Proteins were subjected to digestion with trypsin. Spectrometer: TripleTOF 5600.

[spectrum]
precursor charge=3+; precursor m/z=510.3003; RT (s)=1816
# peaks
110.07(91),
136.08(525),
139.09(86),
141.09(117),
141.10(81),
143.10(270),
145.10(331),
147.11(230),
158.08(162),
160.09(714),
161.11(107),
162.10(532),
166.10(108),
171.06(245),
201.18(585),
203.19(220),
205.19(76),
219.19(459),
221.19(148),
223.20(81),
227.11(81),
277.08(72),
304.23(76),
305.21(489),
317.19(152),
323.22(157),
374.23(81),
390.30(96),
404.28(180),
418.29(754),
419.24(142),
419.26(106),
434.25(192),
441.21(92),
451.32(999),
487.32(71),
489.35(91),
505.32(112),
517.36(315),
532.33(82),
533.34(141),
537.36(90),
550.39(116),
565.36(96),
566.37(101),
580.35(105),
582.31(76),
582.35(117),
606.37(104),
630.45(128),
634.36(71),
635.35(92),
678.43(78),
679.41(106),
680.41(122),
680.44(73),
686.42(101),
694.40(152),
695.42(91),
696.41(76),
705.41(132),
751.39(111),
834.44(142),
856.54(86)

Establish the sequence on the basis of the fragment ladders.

Precursor neutral mass is 1527.879 Da (m/z 510.3003, charge state 3+).

y ladder, starting at 19.018 for water plus a proton, read from the C-terminus:
y1 451.32: +432.30 = K(+304.21)
y2 582.35: +131.03 = M
y3 695.42: +113.07 = L/I
Step from the final y ion to the whole peptide (MH+): 833.47 = an unresolved gap

b fragments, read from the N-terminus, starting with one proton (1.007):
b1 418.29: +417.28 = L/I with the terminal +304.21
b2 505.32: +87.03 = S
b3 634.36: +129.04 = E
b4 705.41: +71.05 = A
b5 834.44: +129.03 = E
End of the b ladder to MH+ - H2O: 676.44 = an unresolved gap

With a calculated mass of 1527.879 Da, [iTRAQ8plex]-LSEAELMK[iTRAQ8plex] is the matched peptide. The mass differences alone cannot distinguish L from I.

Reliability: 99%
Interpreted peaks: 305.21: tag ion, 390.30: a1+, 418.29: b1+, 451.32: y1+, 487.32: b2-H2O+, 505.32: b2+, 582.35: y2+, 606.37: a3+, 634.36: b3+, 695.42: y3+, 705.41: b4+, 834.44: b5+